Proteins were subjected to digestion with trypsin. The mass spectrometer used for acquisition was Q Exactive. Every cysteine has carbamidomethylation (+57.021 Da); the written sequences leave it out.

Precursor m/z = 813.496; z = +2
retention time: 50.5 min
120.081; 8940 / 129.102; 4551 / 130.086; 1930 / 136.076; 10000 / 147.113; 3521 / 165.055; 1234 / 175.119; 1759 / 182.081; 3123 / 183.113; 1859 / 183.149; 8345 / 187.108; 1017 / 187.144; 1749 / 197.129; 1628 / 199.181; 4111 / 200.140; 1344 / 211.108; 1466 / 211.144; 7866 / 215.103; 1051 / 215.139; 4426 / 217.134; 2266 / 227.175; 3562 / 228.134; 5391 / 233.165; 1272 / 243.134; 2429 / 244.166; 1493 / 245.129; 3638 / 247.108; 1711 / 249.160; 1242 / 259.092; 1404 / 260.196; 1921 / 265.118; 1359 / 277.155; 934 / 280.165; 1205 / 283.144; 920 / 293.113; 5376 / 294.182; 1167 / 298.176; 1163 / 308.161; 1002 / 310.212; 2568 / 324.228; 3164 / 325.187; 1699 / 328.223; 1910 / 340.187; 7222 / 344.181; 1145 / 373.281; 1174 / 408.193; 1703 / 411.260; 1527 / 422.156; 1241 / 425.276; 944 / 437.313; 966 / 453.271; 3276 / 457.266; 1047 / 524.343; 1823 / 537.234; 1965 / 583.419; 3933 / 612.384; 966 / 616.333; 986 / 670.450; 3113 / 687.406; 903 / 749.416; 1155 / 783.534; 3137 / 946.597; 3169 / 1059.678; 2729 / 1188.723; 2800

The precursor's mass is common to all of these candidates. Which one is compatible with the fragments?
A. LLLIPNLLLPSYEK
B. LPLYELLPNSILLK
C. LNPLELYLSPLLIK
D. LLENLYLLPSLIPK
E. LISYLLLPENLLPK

C - LNPLELYLSPLLIK.

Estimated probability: 0.99
Peak annotations: 147.113 y1; 260.196 y2; 373.281 y3; 583.419 y5; 670.450 y6; 783.534 y7; 946.597 y8; 1059.678 y9; 1188.723 y10; 228.134 b2; 325.187 b3; 129.102 y1-H2O; 130.086 y1-NH3; 211.108 b2-NH3; 308.161 b3-NH3; 200.140 a2; 280.165 int LSP-H2O; 298.176 int LSP; 324.228 int PLL; 340.187 int PLE; 411.260 int LSPL; 437.313 int PLLI; 453.271 int PLEL; 616.333 int PLELY; 136.076 immonium Y